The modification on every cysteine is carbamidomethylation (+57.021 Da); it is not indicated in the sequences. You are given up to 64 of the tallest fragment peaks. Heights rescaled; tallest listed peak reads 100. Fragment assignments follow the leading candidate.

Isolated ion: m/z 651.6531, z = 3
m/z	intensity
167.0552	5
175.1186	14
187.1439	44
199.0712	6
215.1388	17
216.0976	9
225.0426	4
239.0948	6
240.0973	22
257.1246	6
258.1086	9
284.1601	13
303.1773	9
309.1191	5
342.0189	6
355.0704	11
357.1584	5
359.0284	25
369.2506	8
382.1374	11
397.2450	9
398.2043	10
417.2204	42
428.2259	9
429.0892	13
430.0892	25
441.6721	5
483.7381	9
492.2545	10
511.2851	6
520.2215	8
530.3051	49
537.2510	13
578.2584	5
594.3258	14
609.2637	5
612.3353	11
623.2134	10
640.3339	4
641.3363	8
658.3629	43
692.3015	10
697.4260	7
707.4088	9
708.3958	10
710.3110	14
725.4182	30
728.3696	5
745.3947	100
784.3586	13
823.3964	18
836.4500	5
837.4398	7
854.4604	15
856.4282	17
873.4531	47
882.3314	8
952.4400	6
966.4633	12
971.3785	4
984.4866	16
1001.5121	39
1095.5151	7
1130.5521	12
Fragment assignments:
y6 745.3947
y4 530.3051
y7 873.4531
a2 187.1439
y5 658.3629
y3 417.2204
y8 1001.5121
b7-H3PO4 725.4182
internal-EQ-H2O 240.0973
b7 823.3964
y7-NH3 856.4282
b2 215.1388
y8-NH3 984.4866
b8-H3PO4 854.4604
b6 710.3110
y1 175.1186
b3-H3PO4 284.1601
y9 1130.5521
b3 382.1374
b6-H3PO4 612.3353
y8-H2O^2 492.2545
b6-H2O 692.3015
internal-TN 216.0976
y2 303.1773
internal-EQ 258.1086
y7-H2O^2 428.2259
b4-H3PO4 397.2450
y5-NH3 641.3363
internal-QQ 257.1246
b8 952.4400
y6-NH3 728.3696
b5-H2O 578.2584
Best candidate: TIS[Phospho]LTNIEQQSQLNQR
Confidence in the match: probable
Modifications: phosphorylation on S3 | Molecular formula: C77H134N25O32P | Calculated monoisotopic mass: 1951.9364 Da | Mass error: +0.5 ppm | Backbone bonds with an ion: 12 of 15 | Measured neutral mass: 1951.937 Da | Order not fixed by the main ion series: T1-I2, L4-N6

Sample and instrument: Species in the dataset: Saccharomyces cerevisiae and Homo sapiens. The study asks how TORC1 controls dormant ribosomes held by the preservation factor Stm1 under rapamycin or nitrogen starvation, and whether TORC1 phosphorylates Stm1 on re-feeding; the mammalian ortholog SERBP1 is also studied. Experimental condition: extract: phosphopeptides (Fe(III)-IMAC enrichment). Instrument of acquisition: Orbitrap Fusion Lumos.